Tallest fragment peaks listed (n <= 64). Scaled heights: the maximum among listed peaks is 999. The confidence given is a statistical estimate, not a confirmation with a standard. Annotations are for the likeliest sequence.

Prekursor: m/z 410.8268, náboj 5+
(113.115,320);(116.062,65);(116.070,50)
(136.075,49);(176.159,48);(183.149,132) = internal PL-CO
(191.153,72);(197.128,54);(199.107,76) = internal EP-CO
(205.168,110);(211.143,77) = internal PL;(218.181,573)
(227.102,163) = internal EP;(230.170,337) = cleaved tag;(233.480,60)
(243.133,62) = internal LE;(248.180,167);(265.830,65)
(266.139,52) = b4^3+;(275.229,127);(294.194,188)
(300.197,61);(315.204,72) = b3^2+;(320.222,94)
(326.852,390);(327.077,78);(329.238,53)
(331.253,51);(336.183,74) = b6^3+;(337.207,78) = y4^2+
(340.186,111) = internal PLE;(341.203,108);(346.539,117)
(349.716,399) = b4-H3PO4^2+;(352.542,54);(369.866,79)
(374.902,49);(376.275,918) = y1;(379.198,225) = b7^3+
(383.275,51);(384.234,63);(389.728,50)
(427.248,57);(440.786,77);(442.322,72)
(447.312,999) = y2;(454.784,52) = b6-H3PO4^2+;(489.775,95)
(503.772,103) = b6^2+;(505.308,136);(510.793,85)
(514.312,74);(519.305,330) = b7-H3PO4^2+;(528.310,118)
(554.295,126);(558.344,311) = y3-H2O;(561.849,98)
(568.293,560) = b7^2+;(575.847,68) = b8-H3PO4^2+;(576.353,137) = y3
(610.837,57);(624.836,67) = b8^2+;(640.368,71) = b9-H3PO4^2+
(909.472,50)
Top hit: (+229.16)-RSRS(+79.97)PLELEPEAK(+229.16)
Reliability: very high, 98%
Chemical formula: C80[13C]8H151N22[15N]2O29P
Calculated mass: 2049.1026 Da
Error: -2.4 ppm
Matched intensity: 56%
Bonds covered: 9 of 12
Source protein: DNA damage-binding protein 2 (DDB2, Q92466)
Protein's organism: Homo sapiens
Stretches of unproven order: R1-R3, P5-L6

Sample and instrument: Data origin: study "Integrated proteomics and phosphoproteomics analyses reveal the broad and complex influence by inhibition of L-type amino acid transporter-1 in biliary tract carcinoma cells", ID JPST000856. The sample derives from Homo sapiens. The sample: strain: KKU-100; material: biliary tract cancer cells; extract: IMAC phosphopeptide enrichment. The peptides come from proteins digested with trypsin. Acquisition was done on Q Exactive.